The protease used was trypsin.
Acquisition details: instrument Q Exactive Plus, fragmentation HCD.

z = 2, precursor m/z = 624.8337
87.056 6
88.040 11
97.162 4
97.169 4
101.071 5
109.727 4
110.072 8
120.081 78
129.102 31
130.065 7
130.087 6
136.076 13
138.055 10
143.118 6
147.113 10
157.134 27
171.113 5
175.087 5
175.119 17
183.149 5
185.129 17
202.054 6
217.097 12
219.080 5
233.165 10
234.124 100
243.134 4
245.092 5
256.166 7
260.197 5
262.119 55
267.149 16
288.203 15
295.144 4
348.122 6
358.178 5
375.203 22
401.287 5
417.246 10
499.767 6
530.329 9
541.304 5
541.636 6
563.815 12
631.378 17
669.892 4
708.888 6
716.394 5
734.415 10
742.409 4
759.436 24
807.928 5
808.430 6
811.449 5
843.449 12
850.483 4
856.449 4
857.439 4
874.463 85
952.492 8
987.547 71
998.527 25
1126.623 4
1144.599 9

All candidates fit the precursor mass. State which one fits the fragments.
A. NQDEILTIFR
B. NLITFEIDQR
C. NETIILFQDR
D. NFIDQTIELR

Result: D, NFIDQTIELR. How many b and y ions does each candidate match? 1 for A, 1 for B, 1 for C and 10 for D.

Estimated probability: 99%
Peak identities:
y1 +R: 175.119
y2 +L: 288.203
y3 +E: 417.246
y4 +I: 530.329
y5 +T: 631.378
y6 +Q: 759.436
y7 +D: 874.463
y8 +I: 987.547
b2 +NF: 262.119
b3 +I: 375.203
y6-NH3: 742.409
y7-H2O: 856.449
y7-NH3: 857.439
b2-NH3: 245.092
b3-NH3: 358.178
a1: 87.056
a2: 234.124
int(IE): 243.134
immonium D: 88.040
immonium Q: 101.071
immonium F: 120.081